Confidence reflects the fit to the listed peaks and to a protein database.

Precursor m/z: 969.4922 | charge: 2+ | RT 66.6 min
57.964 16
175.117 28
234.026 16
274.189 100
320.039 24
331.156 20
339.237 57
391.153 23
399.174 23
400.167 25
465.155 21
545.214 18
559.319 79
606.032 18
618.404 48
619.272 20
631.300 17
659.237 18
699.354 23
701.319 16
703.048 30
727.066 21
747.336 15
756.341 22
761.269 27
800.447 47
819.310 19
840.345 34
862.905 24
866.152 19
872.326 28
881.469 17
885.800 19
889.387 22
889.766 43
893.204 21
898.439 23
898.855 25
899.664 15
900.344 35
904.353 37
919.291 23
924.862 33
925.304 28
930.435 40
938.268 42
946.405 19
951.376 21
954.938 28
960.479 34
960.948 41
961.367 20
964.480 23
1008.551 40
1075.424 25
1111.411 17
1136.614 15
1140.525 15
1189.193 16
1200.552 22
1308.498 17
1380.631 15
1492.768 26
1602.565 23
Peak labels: 175.12 y1 +R, 274.19 y2 +V, 559.32 y5 +LGD, 800.45 y8 +GAL, 1008.55 y10 +HA, 1136.61 y12 +GA, 701.32 b7, 930.44 b10 +TGA, 1492.77 b16, 960.48 parent-H2O++
Sequences that fit:
- AAPFQDATGAHAGALLGDVR | probable, 90%
Modified residues: none; Theoretical neutral mass: 1936.9755 Da; Explained intensity: 25%; Bond coverage: 8 of 19; Protein match: Archaeal Lon protease (lonB, I3R2K5); Location: 240-259; Observed mass: 1936.970 Da; Order not shown by the fragments: A1-A7, G9-A10, H11-A12, G13-L15, G17-D18

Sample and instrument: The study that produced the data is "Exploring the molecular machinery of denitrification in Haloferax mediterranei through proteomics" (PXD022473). The sample was sourced from Haloferax mediterranei ATCC 33500. Recorded for this sample: strain: R-4 (ATCC 33500); material: membrane fraction (detergent micelles); genotype: wild type; treatment: anaerobic with 50 mM nitrate (denitrifying); time: 6 days anaerobic incubation; medium: 20% salt water with 0.5% yeast extract; extract: Triton X-100 solubilised membrane proteins; method: reversed-phase peptide LC, positive ESI QTOF, Auto MS/MS. Proteins were cut into peptides with trypsin. Tandem mass spectra were obtained by CID.